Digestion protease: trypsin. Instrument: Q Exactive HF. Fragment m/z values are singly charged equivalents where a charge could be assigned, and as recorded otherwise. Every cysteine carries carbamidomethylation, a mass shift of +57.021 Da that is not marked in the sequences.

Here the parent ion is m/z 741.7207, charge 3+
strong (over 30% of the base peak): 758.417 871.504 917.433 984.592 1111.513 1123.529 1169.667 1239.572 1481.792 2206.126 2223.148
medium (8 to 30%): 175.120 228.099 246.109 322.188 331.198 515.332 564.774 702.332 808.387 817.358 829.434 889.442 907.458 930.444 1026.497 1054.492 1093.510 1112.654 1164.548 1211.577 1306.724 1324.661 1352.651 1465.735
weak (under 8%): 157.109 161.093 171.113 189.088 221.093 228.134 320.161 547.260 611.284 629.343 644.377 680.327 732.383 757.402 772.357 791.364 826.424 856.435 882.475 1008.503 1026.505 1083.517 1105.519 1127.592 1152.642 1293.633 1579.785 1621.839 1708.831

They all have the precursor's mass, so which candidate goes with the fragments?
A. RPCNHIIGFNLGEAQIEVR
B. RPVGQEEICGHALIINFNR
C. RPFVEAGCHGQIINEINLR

C, RPFVEAGCHGQIINEINLR. Count the b and y ions that match: 3 for A, 2 for B and 19 for C.

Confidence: 99%
Annotation: 157.11: y1-H2O; 175.12: y1; 228.13: int IN; 515.33: y4; 547.26: b10-H2O++; 611.28: b11-H2O++; 629.34: b5; 644.38: y5; 757.40: b7; 758.42: y6; 871.50: y7; 889.44: a8; 917.43: b8; 984.59: y8; 1026.50: a9; 1054.49: b9; 1083.52: a10; 1093.51: b10-H2O; 1111.51: b10; 1112.65: y9; 1152.64: y10-NH3; 1169.67: y10; 1211.58: a11; 1239.57: b11; 1306.72: y11; 1324.66: a12; 1352.65: b12; 1465.74: b13; 1579.79: b14; 1708.83: b15; 2223.15: precursor